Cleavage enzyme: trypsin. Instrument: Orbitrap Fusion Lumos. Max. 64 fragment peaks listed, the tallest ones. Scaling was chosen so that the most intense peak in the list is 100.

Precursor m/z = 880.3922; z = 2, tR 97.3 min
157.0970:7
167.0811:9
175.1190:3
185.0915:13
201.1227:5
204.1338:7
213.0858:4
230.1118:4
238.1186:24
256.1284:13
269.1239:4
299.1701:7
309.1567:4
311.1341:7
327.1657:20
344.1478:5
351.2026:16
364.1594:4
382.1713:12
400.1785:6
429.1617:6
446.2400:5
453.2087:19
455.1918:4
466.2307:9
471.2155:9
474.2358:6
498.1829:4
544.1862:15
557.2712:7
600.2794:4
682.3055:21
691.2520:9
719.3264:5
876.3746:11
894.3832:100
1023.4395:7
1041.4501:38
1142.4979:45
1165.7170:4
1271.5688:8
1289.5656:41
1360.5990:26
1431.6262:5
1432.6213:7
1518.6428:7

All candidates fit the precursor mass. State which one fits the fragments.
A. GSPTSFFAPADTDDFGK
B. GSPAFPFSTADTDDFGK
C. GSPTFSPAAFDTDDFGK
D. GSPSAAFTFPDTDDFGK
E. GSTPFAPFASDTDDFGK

D (GSPSAAFTFPDTDDFGK). The b and y ion matches total 4 for A, 5 for B, 4 for C, 13 for D and 4 for E.

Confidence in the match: 0.99
Assignments: int(SP-CO) 157.0970; int(SP-H2O) 167.0811; int(SP) 185.0915; y2 204.1338; int(PD) 213.0858; int(SAA) 230.1118; int(PSA-H2O) 238.1186; int(PSA) 256.1284; b4-H2O 311.1341; int(PSAA) 327.1657; y3 351.2026; b5-H2O 382.1713; b5 400.1785; int(PDTD) 429.1617; b6-H2O 453.2087; y4 466.2307; b6 471.2155; int(PSAAF) 474.2358; int(PDTDD) 544.1862; b7-H2O 600.2794; y6 682.3055; int(PDTDDF) 691.2520; b8 719.3264; y8-H2O 876.3746; y8 894.3832; y9-H2O 1023.4395; y9 1041.4501; y10 1142.4979; y11-H2O 1271.5688; y11 1289.5656; y12 1360.5990; y13 1431.6262; y13+i 1432.6213